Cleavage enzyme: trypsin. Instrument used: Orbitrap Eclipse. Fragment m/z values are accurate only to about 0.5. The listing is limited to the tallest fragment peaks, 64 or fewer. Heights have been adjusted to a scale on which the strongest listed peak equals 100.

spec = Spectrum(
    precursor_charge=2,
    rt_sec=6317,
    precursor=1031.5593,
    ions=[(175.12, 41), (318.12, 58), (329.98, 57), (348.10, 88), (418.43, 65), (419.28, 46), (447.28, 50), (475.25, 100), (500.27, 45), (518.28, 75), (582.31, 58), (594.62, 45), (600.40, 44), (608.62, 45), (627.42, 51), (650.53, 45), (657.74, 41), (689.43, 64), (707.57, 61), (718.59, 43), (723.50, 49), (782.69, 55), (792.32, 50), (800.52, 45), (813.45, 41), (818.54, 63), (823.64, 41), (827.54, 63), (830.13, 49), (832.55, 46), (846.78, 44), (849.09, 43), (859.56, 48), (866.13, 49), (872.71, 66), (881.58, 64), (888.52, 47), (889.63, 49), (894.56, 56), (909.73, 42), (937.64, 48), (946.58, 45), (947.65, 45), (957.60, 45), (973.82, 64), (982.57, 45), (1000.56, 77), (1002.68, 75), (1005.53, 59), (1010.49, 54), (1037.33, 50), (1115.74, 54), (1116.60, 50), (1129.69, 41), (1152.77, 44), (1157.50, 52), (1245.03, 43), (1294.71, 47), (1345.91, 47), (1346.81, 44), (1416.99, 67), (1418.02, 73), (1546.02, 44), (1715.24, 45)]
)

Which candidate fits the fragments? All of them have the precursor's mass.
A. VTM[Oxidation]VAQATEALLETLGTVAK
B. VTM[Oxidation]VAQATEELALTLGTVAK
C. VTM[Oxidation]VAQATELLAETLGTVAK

Option C, VTM[Oxidation]VAQATELLAETLGTVAK. Number of matched b and y ions: 13 for A, 13 for B and 15 for C.

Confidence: secure
Fragment assignments: b3 at 348.10, y4 at 418.43, b4 at 447.28, y5 at 475.25, b5-H2O at 500.27, b5 at 518.28, y7 at 689.43, b8-H2O or y8-H2O at 800.52, y8 or b8 at 818.54, y9 at 889.63, b9 at 947.65, y10 at 1002.68, y11 at 1115.74, y13 at 1345.91, y13 13C at 1346.81, y14 at 1416.99, y14 13C at 1418.02, y17 at 1715.24